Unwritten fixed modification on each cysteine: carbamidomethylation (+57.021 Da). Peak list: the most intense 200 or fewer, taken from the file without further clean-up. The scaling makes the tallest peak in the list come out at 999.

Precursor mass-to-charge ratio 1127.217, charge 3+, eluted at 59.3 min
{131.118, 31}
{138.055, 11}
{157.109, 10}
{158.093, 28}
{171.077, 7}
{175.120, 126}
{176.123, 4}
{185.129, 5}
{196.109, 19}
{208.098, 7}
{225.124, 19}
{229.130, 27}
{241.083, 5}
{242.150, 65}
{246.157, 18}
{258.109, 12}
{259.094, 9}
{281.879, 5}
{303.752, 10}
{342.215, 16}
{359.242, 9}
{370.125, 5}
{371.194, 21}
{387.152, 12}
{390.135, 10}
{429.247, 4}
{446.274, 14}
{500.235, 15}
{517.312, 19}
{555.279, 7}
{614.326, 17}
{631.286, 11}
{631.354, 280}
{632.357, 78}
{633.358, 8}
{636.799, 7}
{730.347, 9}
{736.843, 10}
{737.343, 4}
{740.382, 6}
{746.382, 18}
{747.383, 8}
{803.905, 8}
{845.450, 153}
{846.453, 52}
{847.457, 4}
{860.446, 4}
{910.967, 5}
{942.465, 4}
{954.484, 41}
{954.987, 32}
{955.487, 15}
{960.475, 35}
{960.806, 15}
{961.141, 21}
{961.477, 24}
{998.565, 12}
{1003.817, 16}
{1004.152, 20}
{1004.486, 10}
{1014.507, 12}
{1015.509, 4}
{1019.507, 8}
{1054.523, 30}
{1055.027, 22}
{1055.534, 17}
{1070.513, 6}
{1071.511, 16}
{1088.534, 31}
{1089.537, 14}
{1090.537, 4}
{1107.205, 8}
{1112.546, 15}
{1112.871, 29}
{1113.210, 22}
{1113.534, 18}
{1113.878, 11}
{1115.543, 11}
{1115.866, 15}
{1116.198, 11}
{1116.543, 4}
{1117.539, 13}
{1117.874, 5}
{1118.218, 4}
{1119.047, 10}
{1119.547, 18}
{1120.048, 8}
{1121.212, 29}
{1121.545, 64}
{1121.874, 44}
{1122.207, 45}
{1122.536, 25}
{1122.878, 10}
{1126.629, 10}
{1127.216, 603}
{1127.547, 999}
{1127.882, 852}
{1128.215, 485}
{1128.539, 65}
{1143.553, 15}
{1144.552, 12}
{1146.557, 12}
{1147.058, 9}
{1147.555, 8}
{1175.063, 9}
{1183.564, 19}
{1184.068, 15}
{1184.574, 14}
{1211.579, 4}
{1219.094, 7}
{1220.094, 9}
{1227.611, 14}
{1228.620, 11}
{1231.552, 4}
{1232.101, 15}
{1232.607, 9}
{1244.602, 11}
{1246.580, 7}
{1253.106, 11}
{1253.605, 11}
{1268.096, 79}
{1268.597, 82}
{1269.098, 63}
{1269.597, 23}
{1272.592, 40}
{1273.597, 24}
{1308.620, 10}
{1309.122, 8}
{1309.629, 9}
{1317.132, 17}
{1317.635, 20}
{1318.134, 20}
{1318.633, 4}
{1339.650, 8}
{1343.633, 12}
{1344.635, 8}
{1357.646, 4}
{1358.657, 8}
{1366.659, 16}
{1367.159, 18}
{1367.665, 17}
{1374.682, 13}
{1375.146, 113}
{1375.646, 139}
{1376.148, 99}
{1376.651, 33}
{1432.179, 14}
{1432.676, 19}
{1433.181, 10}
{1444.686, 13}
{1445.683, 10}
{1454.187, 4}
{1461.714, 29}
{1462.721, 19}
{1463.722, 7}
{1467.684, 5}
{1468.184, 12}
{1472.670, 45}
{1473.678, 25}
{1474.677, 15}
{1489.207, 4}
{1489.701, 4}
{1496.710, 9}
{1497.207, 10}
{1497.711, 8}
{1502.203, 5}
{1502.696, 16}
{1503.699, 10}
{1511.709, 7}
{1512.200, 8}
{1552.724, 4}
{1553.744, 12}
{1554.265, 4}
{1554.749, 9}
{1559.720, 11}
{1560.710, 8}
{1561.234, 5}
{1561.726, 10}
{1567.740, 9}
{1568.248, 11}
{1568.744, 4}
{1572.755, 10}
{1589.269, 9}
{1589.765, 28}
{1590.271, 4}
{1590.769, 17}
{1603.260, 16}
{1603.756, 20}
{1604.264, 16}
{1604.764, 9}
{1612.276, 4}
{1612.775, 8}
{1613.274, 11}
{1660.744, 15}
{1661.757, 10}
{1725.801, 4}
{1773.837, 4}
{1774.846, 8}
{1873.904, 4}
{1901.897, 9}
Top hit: LQEEMVQREEAESTLQSFRQDVDNASLAR [99%]
Modified residues: none | Intensity explained: 89% | Backbone bonds with an ion: 23 of 28 | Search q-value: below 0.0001 | Measured neutral mass: 3378.629 Da | Residues whose order the peaks leave open: L1-Q2, M5-V6, Q7-R8, S17-R19
Fragment annotation: y1-H2O = 157.109; y1-NH3 = 158.093; y1 = 175.120; y1 M+1 = 176.123; int LA = 185.129; b2-NH3 = 225.124; y2-NH3 = 229.130; int EE-H2O = 241.083; b2 = 242.150; y2 = 246.157; int QE = 258.109; int EE = 259.094; y3-NH3 = 342.215; y3 = 359.242; b3 = 371.194; int QEE = 387.152; int EEM = 390.135; y4-NH3 = 429.247; y4 = 446.274; b4 = 500.235; y5 = 517.312; y6-NH3 = 614.326; y6 = 631.354; y6 M+1 = 632.357; y6 M+2 = 633.358; b10++ = 636.799; b6 = 730.347; b12++ = 736.843; b12++ M+1 = 737.343; y7 = 746.382; y7 M+1 = 747.383; y14++ = 803.905; y8 = 845.450; y8 M+1 = 846.453; y8 M+2 = 847.457; y15++ = 860.446; y16++ = 910.967; y9-H2O = 942.465; y17++ = 954.484; y17++ M+1 = 954.987; y17++ M+2 = 955.487; y9 = 960.475; y9 M+1 = 961.477; y26+++ = 1003.817; y26+++ M+1 = 1004.152; y26+++ M+2 = 1004.486; b8 = 1014.507; b8 M+1 = 1015.509; y19++ = 1054.523; y19++ M+1 = 1055.027; y19++ M+2 = 1055.534; y10-NH3 = 1071.511; y10 = 1088.534; y10 M+1 = 1089.537; y10 M+2 = 1090.537; y20++ = 1119.047; y20++ M+1 = 1119.547; y20++ M+2 = 1120.048; parent-H2O+++ = 1121.212; parent-H2O+++ M+1 = 1121.545; parent-H2O+++ M+2 = 1121.874; parent-H2O+++ M+3 = 1122.207; parent+++ = 1127.216; parent+++ M+1 = 1127.547; parent+++ M+2 = 1127.882; parent+++ M+3 = 1128.215; b9 = 1143.553; b9 M+1 = 1144.552; b19++ = 1146.557; b19++ M+1 = 1147.058; b19++ M+2 = 1147.555; y21-NH3++ = 1175.063; y21++ = 1183.564; y21++ M+1 = 1184.068; y21++ M+2 = 1184.574; y11-NH3 = 1227.611; y11-NH3 M+1 = 1228.620; a10 = 1244.602; y22-NH3++ = 1253.106; y22-NH3++ M+1 = 1253.605; b21++ = 1268.096; b21++ M+1 = 1268.597; b21++ M+2 = 1269.098; b21++ M+3 = 1269.597; b10 = 1272.592; b10 M+1 = 1273.597; b22-H2O++ = 1308.620; b22-H2O++ M+1 = 1309.122; b22-H2O++ M+2 = 1309.629; y23-NH3++ = 1317.132; y23-NH3++ M+1 = 1317.635; y23-NH3++ M+2 = 1318.134; y23-NH3++ M+3 = 1318.633; b11 = 1343.633; b11 M+1 = 1344.635; y24-NH3++ = 1366.659; y24-NH3++ M+1 = 1367.159; y24-NH3++ M+2 = 1367.665; y12-NH3 = 1374.682; b23++ = 1375.146; b23++ M+1 = 1375.646; b23++ M+2 = 1376.148; b23++ M+3 = 1376.651; a12 = 1444.686; a12 M+1 = 1445.683; y13-NH3 = 1461.714; y13-NH3 M+1 = 1462.721; y13-NH3 M+2 = 1463.722; b25++ = 1467.684; b25++ M+1 = 1468.184; b12 = 1472.670; b12 M+1 = 1473.678; b12 M+2 = 1474.677; y26-NH3++ = 1496.710; y26-NH3++ M+1 = 1497.207; y26-NH3++ M+2 = 1497.711; b26-H2O++ = 1502.203; b26-NH3++ = 1502.696; y27-NH3++ = 1561.234; y27-NH3++ M+1 = 1561.726; b27++ = 1567.740; b27++ M+1 = 1568.248; b27++ M+2 = 1568.744; y14-NH3 = 1589.765; y14-NH3 M+1 = 1590.769; b28++ = 1603.260; b28++ M+1 = 1603.756; b28++ M+2 = 1604.264; b28++ M+3 = 1604.764; b14 = 1660.744; b14 M+1 = 1661.757; b15 = 1773.837; b15 M+1 = 1774.846; a16 = 1873.904; b16 = 1901.897

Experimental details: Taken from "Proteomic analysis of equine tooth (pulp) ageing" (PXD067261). This sample is of Equus caballus origin. Sample details: material: dental pulp of cheek tooth; extract: guanidine hydrochloride extract. Digestion enzyme: trypsin. Source instrument: Q Exactive HF.